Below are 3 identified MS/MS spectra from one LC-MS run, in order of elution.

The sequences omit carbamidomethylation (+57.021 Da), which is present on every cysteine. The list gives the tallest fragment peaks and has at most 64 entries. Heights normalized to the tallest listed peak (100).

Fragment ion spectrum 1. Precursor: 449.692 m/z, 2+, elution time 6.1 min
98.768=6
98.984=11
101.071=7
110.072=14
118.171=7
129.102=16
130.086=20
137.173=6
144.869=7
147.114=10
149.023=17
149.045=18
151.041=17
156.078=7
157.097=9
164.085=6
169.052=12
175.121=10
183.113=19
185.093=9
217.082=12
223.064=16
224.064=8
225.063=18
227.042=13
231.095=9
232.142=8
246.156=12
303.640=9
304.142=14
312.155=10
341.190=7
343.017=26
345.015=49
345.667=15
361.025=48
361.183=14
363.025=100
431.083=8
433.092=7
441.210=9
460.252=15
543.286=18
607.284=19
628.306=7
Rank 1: GSM[Oxidation]M[Oxidation]VEGR
Confidence in the match: 85%
Intensity explained: 14% | Bonds covered: 5 of 7 | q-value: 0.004 | Neutral mass: 897.369 Da
Fragment annotation:
98.768=6 "unknown"
98.984=11 "unknown"
101.071=7 "unknown"
110.072=14 "unknown"
118.171=7 "unknown"
129.102=16 "unknown"
130.086=20 "unknown"
137.173=6 "unknown"
144.869=7 "unknown"
147.114=10 "unknown"
149.023=17 "unknown"
149.045=18 "unknown"
151.041=17 "unknown"
156.078=7 "unknown"
157.097=9 "unknown"
164.085=6 "unknown"
169.052=12 "unknown"
175.121=10 "y1"
183.113=19 "unknown"
185.093=9 "unknown"
217.082=12 "unknown"
223.064=16 "unknown"
224.064=8 "unknown"
225.063=18 "unknown"
227.042=13 "unknown"
231.095=9 "unknown"
232.142=8 "y2"
246.156=12 "unknown"
303.640=9 "unknown"
304.142=14 "y5 2+"
312.155=10 "unknown"
341.190=7 "unknown"
343.017=26 "unknown"
345.015=49 "unknown"
345.667=15 "unknown"
361.025=48 "unknown"
361.183=14 "y3"
363.025=100 "unknown"
431.083=8 "unknown"
433.092=7 "unknown"
441.210=9 "unknown"
460.252=15 "y4"
543.286=18 "y5-CH4SO"
607.284=19 "y5"
628.306=7 "unknown"

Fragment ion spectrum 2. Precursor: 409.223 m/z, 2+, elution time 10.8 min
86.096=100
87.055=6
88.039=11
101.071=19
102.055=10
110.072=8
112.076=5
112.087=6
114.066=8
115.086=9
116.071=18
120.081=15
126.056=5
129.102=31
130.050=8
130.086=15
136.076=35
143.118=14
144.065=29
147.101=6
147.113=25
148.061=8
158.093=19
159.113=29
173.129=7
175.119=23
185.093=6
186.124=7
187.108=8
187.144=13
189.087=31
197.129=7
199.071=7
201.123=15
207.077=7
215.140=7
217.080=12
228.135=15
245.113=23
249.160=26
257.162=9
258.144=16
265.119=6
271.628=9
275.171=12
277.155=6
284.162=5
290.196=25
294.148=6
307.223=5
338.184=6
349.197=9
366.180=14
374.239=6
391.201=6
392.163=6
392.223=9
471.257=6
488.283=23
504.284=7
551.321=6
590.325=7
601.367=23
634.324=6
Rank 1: DTINVQK
Confidence in the match: 95%
Intensity explained: 40% | Bonds covered: 5 of 6 | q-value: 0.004 | Neutral mass: 816.431 Da
Fragment annotation:
86.096=100 "immonium L/I"
87.055=6 "immonium N"
88.039=11 "a1"
101.071=19 "immonium Q"
102.055=10 "unknown"
110.072=8 "unknown"
112.076=5 "unknown"
112.087=6 "unknown"
114.066=8 "unknown"
115.086=9 "unknown"
116.071=18 "unknown"
120.081=15 "unknown"
126.056=5 "unknown"
129.102=31 "y1-H2O"
130.050=8 "unknown"
130.086=15 "y1-NH3"
136.076=35 "unknown"
143.118=14 "unknown"
144.065=29 "unknown"
147.101=6 "unknown"
147.113=25 "y1"
148.061=8 "unknown"
158.093=19 "unknown"
159.113=29 "unknown"
173.129=7 "unknown"
175.119=23 "unknown"
185.093=6 "unknown"
186.124=7 "unknown"
187.108=8 "unknown"
187.144=13 "unknown"
189.087=31 "a2"
197.129=7 "unknown"
199.071=7 "b2-H2O"
201.123=15 "unknown"
207.077=7 "unknown"
215.140=7 "unknown"
217.080=12 "b2"
228.135=15 "unknown"
245.113=23 "unknown"
249.160=26 "unknown"
257.162=9 "y2-H2O"
258.144=16 "y2-NH3"
265.119=6 "unknown"
271.628=9 "unknown"
275.171=12 "y2"
277.155=6 "unknown"
284.162=5 "unknown"
290.196=25 "unknown"
294.148=6 "unknown"
307.223=5 "unknown"
338.184=6 "unknown"
349.197=9 "unknown"
366.180=14 "unknown"
374.239=6 "y3"
391.201=6 "unknown"
392.163=6 "unknown"
392.223=9 "unknown"
471.257=6 "y4-NH3"
488.283=23 "y4"
504.284=7 "unknown"
551.321=6 "unknown"
590.325=7 "unknown"
601.367=23 "y5"
634.324=6 "unknown"

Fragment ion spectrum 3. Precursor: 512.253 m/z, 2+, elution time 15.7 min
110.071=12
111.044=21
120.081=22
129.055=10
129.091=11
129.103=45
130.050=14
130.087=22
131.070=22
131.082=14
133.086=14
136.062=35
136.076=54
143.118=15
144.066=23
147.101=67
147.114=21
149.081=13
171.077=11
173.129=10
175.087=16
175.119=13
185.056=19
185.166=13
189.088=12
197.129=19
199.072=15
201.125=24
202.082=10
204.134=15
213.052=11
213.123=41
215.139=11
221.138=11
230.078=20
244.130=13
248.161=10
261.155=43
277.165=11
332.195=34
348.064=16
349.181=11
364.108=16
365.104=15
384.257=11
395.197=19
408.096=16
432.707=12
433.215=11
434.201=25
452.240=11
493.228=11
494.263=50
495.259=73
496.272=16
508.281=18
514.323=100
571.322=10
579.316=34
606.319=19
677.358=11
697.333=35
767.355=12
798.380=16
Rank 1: ESDLALM[Oxidation]TK
Confidence in the match: 85%
Intensity explained: 14% | Bonds covered: 5 of 8 | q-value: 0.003 | Neutral mass: 1022.491 Da
Fragment annotation:
110.071=12 "unknown"
111.044=21 "unknown"
120.081=22 "unknown"
129.055=10 "unknown"
129.091=11 "unknown"
129.103=45 "y1-H2O"
130.050=14 "unknown"
130.087=22 "y1-NH3"
131.070=22 "unknown"
131.082=14 "unknown"
133.086=14 "unknown"
136.062=35 "unknown"
136.076=54 "unknown"
143.118=15 "unknown"
144.066=23 "unknown"
147.101=67 "unknown"
147.114=21 "y1"
149.081=13 "unknown"
171.077=11 "unknown"
173.129=10 "unknown"
175.087=16 "unknown"
175.119=13 "unknown"
185.056=19 "unknown"
185.166=13 "unknown"
189.088=12 "a2"
197.129=19 "unknown"
199.072=15 "b2-H2O"
201.125=24 "unknown"
202.082=10 "unknown"
204.134=15 "unknown"
213.052=11 "unknown"
213.123=41 "unknown"
215.139=11 "unknown"
221.138=11 "unknown"
230.078=20 "unknown"
244.130=13 "unknown"
248.161=10 "y2"
261.155=43 "unknown"
277.165=11 "unknown"
332.195=34 "unknown"
348.064=16 "unknown"
349.181=11 "unknown"
364.108=16 "unknown"
365.104=15 "unknown"
384.257=11 "unknown"
395.197=19 "y3"
408.096=16 "unknown"
432.707=12 "unknown"
433.215=11 "unknown"
434.201=25 "unknown"
452.240=11 "unknown"
493.228=11 "unknown"
494.263=50 "unknown"
495.259=73 "unknown"
496.272=16 "unknown"
508.281=18 "y4"
514.323=100 "unknown"
571.322=10 "unknown"
579.316=34 "y5"
606.319=19 "unknown"
677.358=11 "unknown"
697.333=35 "unknown"
767.355=12 "unknown"
798.380=16 "unknown"

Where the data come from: Cleavage enzyme: trypsin. Instrument = Orbitrap Exploris 240; fragmentation = HCD.